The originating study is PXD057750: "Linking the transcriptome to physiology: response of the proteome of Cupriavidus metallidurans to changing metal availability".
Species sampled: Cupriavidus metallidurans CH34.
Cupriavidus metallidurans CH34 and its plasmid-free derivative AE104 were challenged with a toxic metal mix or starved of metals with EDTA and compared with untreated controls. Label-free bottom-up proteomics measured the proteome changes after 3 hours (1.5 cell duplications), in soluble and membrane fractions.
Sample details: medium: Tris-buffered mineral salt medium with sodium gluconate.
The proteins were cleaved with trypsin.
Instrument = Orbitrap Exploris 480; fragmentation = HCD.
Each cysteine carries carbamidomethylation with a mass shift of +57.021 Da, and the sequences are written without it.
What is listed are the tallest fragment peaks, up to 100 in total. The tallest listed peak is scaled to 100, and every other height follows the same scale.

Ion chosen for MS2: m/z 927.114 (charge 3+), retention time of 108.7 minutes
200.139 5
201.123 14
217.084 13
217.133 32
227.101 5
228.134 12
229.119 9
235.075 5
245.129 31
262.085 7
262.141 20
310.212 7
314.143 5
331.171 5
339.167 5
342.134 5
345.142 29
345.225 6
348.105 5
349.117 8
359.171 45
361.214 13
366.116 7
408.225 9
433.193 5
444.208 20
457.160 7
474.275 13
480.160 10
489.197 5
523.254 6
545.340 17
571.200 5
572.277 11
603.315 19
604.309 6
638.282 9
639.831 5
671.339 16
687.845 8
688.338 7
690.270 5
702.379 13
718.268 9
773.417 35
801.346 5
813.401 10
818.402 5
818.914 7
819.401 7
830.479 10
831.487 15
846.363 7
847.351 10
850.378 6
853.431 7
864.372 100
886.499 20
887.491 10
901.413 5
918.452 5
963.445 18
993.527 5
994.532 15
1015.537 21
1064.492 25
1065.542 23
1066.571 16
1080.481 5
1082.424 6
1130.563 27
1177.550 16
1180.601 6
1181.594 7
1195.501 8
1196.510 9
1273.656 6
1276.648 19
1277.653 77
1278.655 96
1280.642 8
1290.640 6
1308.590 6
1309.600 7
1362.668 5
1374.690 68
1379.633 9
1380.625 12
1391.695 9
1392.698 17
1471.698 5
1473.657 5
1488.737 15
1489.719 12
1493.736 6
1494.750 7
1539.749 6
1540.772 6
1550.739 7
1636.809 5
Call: SEQVQVSLGDSNSSALITVPEDDNFK, secure, 99%
Modified residues: none
Theoretical neutral mass: 2778.3196 Da
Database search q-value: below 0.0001
Residues the ladder does not order: S1-E2, S7-A15, P20-E21, N24-K26
Identified fragments:
864.37,y7
345.14,b3
1064.49,y9
444.21,b4
963.45,y8
671.34,b6
217.08,b2
572.28,b5
847.35,y7-NH3
408.23,y3
718.27,int PEDDNF
638.28,y5
846.36,y7-H2O
457.16,int PEDD
853.43,b8-H2O
1290.64,y11
523.25,y4
1273.66,y11-NH3
571.20,int PEDDN
342.13,int PED
Another precursor seems to contribute: M(ox)SMNPFDEIAVEEAVR (2+, m/z 927.42): b2 235.08, y3 345.23, b3 366.12, b4 480.16, y5 603.32, y6 702.38, y7 773.42, y8 886.50, y12 1374.69, y13 1488.74